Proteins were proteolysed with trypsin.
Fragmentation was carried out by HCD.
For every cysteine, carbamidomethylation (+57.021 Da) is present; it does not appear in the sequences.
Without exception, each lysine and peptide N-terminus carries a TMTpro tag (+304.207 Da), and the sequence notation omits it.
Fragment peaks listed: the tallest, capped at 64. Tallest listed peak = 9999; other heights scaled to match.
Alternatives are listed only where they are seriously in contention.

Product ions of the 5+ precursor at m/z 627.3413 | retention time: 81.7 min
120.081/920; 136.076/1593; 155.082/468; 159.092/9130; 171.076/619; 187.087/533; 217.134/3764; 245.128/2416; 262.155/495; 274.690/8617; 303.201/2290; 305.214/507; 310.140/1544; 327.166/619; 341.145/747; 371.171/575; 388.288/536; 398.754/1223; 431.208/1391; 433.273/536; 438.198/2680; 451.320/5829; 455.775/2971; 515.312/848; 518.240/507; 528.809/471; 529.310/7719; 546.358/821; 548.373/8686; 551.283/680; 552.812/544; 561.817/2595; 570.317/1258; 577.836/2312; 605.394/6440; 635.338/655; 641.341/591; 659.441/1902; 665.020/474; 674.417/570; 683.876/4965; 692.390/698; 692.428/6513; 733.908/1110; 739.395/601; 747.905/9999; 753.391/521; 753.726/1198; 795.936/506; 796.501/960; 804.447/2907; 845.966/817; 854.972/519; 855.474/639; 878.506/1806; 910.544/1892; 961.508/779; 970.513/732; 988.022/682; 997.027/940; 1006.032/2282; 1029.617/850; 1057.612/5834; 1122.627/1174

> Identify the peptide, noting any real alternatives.
QLLHNFPPDQLTSSGAPFWSGPK (99%)

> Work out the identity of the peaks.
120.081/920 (imm(F)); 136.076/1593 (n/a); 155.082/468 (int. GP); 159.092/9130 (imm(W)); 171.076/619 (n/a); 187.087/533 (n/a); 217.134/3764 (int. FP-CO); 245.128/2416 (int. FP); 262.155/495 (n/a); 274.690/8617 (y2++); 303.201/2290 (y3++); 305.214/507 (whole tag); 310.140/1544 (int. PPD); 327.166/619 (n/a); 341.145/747 (int. PDQ); 371.171/575 (n/a); 388.288/536 (n/a); 398.754/1223 (b4++); 431.208/1391 (int. PFW); 433.273/536 (b1); 438.198/2680 (int. PPDQ); 451.320/5829 (y1); 455.775/2971 (b5++); 515.312/848 (n/a); 518.240/507 (int. PFWS); 528.809/471 (n/a); 529.310/7719 (b6++); 546.358/821 (b2); 548.373/8686 (y2); 551.283/680 (int. PPDQL); 552.812/544 (y7-H2O++); 561.817/2595 (y7++); 570.317/1258 (n/a); 577.836/2312 (b7++); 605.394/6440 (y3); 635.338/655 (n/a); 641.341/591 (n/a); 659.441/1902 (b3); 665.020/474 (n/a); 674.417/570 (y4-H2O); 683.876/4965 (b9++); 692.390/698 (n/a); 692.428/6513 (y4); 733.908/1110 (n/a); 739.395/601 (b10-NH3++); 747.905/9999 (b10++); 753.391/521 (n/a); 753.726/1198 (n/a); 795.936/506 (b11-NH3++); 796.501/960 (b4); 804.447/2907 (b11++); 845.966/817 (b12-H2O++); 854.972/519 (b12++); 855.474/639 (b12++ isotope); 878.506/1806 (y5); 910.544/1892 (b5); 961.508/779 (b15-H2O++); 970.513/732 (b15++); 988.022/682 (n/a); 997.027/940 (b16-H2O++); 1006.032/2282 (b16++); 1029.617/850 (a6); 1057.612/5834 (b6); 1122.627/1174 (y7)

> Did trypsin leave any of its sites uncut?
There are none.

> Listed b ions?
b1, b2, b3, b4, b5, b6, b7, b9, b10, b11, b12, b15 and b16.

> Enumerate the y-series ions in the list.
y1, y2, y3, y4, y5 and y7.